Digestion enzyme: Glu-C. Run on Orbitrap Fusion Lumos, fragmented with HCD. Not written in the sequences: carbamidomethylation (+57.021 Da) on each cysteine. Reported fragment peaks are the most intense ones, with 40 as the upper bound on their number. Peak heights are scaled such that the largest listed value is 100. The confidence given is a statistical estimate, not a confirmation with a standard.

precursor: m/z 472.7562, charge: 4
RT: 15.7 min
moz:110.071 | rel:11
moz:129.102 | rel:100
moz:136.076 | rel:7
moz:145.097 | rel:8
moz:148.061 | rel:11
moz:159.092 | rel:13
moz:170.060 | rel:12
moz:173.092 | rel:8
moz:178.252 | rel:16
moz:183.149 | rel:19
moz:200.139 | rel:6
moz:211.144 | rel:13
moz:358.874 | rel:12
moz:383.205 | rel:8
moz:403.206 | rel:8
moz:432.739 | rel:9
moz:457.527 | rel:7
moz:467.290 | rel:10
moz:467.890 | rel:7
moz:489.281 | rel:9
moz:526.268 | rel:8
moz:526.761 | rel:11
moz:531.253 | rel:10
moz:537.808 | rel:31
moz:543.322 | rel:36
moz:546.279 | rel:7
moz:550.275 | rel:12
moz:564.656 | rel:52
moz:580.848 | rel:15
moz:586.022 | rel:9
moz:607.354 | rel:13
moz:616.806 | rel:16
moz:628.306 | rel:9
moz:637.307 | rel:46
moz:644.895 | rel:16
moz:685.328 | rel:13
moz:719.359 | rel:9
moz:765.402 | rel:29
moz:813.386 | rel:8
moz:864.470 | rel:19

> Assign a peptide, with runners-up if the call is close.
ATHKTSTSPIVKSFNRN
Confidence: 99%

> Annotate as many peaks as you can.
110.071 = H immonium, 145.097 = a2, 173.092 = b2, 358.874 = y9 3+, 383.205 = y6 2+, 403.206 = y3, 432.739 = y7 2+, 489.281 = y8 2+, 537.808 = y9 2+, 550.275 = y4, 637.307 = y5, 765.402 = y6, 864.470 = y7

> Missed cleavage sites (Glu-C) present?
None present.

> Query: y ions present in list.
y3, y4, y5, y6, y7, y8 and y9.

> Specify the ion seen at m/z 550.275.
The peak at m/z 550.275 belongs to y4, i.e. the last 4 residues (FNRN), charge 1+.